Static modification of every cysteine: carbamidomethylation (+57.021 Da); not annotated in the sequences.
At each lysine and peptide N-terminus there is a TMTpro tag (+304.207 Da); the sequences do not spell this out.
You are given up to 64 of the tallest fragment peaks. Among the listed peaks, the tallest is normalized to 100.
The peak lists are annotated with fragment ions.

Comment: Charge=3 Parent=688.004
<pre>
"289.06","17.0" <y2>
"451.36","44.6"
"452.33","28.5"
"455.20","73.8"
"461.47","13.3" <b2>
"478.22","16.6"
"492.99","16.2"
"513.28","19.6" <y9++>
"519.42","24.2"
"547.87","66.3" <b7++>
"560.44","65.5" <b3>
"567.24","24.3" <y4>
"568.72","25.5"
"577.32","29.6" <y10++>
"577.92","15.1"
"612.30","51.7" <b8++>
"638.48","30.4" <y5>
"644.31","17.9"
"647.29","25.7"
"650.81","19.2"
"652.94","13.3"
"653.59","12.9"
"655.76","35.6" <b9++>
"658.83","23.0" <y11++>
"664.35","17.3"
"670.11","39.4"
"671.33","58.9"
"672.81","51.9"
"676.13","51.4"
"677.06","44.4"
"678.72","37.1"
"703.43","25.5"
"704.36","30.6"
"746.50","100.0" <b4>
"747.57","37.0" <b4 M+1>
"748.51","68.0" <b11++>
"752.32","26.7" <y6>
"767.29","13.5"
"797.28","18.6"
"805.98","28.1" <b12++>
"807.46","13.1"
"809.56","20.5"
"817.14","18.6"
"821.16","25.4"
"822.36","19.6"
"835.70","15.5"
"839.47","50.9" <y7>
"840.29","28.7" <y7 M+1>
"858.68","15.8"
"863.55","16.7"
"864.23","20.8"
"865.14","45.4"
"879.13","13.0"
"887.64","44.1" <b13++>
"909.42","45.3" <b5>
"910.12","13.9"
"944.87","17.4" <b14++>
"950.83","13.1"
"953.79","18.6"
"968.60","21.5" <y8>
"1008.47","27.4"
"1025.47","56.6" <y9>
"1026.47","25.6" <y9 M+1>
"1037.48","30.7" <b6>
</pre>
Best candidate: GVVWYQGESNADYNR (confidence 0.99)
Mods: only the fixed ones
Formula: C85[13C]7H133N23[15N]2O29

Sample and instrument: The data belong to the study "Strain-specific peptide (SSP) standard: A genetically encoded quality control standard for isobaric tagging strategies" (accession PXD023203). The sample derives from Mus musculus. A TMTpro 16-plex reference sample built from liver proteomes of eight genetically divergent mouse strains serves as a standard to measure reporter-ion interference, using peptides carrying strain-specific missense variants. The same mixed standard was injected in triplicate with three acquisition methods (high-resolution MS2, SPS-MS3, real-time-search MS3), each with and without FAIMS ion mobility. Recorded for this sample: material: liver; mixed channels: liver from 8 mouse strains (129S1/SvImJ, A/J, C57BL/6J, CAST/EiJ, NOD/ShiLtJ, NZO/HlLtJ, PWK/PhJ, WSB/EiJ). Digestion protease: trypsin. How were the spectra acquired? On Orbitrap Eclipse, using CID. Fragment m/z values are accurate only to about 0.5.